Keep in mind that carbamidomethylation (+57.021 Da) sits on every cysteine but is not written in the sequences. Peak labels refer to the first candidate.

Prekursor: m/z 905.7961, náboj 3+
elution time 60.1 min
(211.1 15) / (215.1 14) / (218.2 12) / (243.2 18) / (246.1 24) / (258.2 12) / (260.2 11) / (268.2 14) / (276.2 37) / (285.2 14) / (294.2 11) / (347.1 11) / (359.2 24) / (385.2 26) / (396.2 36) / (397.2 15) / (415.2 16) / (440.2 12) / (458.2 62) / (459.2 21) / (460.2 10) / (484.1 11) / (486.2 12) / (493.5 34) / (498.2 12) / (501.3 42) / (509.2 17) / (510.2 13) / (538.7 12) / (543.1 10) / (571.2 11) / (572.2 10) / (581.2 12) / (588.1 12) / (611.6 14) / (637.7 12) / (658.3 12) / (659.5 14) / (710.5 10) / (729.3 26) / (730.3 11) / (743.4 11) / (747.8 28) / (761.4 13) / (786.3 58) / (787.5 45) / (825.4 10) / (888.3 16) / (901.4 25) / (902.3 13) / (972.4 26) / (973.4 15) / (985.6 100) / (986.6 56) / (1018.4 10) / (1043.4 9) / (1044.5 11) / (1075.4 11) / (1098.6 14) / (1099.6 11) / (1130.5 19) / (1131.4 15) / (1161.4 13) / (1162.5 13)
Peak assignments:
* 985.6 = y9
* 458.2 = y4
* 986.6 = y9 isotope
* 787.5 = y7
* 276.2 = b2
* 493.5 = y9 2+
* 747.8 = y14 2+
* 459.2 = y4 isotope
* 243.2 = y2-NH3
* 1098.6 = y10
* 761.4 = b7
* 1099.6 = y10 isotope
* 260.2 = y2
* 1075.4 = b10
* 1018.4 = b9
What it could be:
1. FQAGELDWAGM[+15.9949]PLGQLPTESLPTLK (0.99)
Theoretical neutral mass: 2714.3626 Da | Precursor error: +1.4 ppm | Backbone bonds with an ion: 10 of 24 | From protein: Oligopeptide-binding protein OppA (oppA, P24141) | Protein positions: 263-287 | Taxon: Bacillus subtilis | Precursor neutral mass: 2714.366 Da

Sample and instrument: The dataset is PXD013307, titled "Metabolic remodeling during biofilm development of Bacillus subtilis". The analysed material came from Bacillus subtilis subsp. subtilis NCIB 3610 = ATCC 6051 = DSM 10. Digestion was done with trypsin. The method of fragmentation was HCD. Fragment m/z values are accurate only to about 0.5.